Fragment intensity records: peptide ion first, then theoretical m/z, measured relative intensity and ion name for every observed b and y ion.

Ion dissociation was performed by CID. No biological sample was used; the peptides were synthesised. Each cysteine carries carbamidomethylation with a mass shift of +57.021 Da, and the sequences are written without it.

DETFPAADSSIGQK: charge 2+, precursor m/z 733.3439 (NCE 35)
245.077 20 b2
332.193 30 y3
346.124 70 b3
445.277 10 y4
487.251 80 y10^2
493.193 80 b4
532.309 10 y5
560.785 90 y11^2
611.309 50 y12^2
619.341 40 y6
661.283 20 b6
805.405 40 y8
847.347 20 b8
876.442 30 y9
973.495 999 y10
1120.563 60 y11
1134.495 20 b11
1221.611 20 y12
1319.575 20 b13

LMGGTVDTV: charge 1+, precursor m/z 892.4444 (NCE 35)
334.161 14 y3
359.175 14 b4
433.229 29 y4
460.222 145 b5
534.277 43 y5
559.291 449 b6
591.298 58 y6
648.320 550 y7
674.318 883 b7
775.365 999 b8
779.360 87 y8

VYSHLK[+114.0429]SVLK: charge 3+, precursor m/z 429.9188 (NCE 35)
147.113 10 y1
260.197 20 y2
263.139 90 b2
401.263 40 y6^2
421.730 30 b6^2
446.297 30 y4
469.793 50 y7^2
487.230 20 b4
513.309 999 y8^2
514.780 20 b8^2
571.322 30 b9^2
594.840 899 y9^2
600.314 10 b5
688.435 20 y5
801.519 20 y6

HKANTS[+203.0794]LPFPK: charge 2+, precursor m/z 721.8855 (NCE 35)
244.166 190 y2
266.161 320 b2
337.198 50 b3
391.234 30 y3
451.241 60 b4
478.246 10 b7^2
488.287 260 y4
496.769 10 y7^2
526.772 30 b8^2
552.289 480 b5
553.790 20 y8^2
589.309 100 y9^2
600.306 70 b9^2
601.371 80 y5
648.833 20 b10^2
653.356 569 y10^2
842.400 20 b6
891.482 50 y6
955.484 60 b7
992.530 90 y7
1106.573 190 y8
1177.610 999 y9
1199.605 280 b9
1296.658 20 b10
1305.705 40 y10

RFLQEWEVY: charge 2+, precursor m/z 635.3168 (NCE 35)
182.081 30 y1
281.150 80 y2
410.192 20 y3
417.261 30 b3
430.724 20 b6^2
495.246 190 b7^2
544.780 20 b8^2
545.319 999 b4
596.271 30 y4
674.362 60 b5
725.314 20 y5
853.373 10 y6
860.441 80 b6
989.484 280 b7
1088.552 230 b8

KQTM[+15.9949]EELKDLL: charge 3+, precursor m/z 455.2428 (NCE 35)
132.102 30 y1
179.608 10 b3^2
245.186 20 y2
253.126 30 b4^2
257.161 10 b2
301.200 20 y5^2
317.647 20 b5^2
358.208 30 b3
360.213 10 y3
365.721 20 y6^2
382.168 110 b6^2
430.242 20 y7^2
438.710 110 b7^2
488.308 50 y4
502.758 20 b8^2
503.760 20 y8^2
505.244 20 b4
554.284 40 y9^2
560.271 70 b9^2
601.392 120 y5
616.813 999 b10^2
618.313 190 y10^2
634.286 20 b5
730.435 20 y6
763.329 20 b6
876.413 10 b7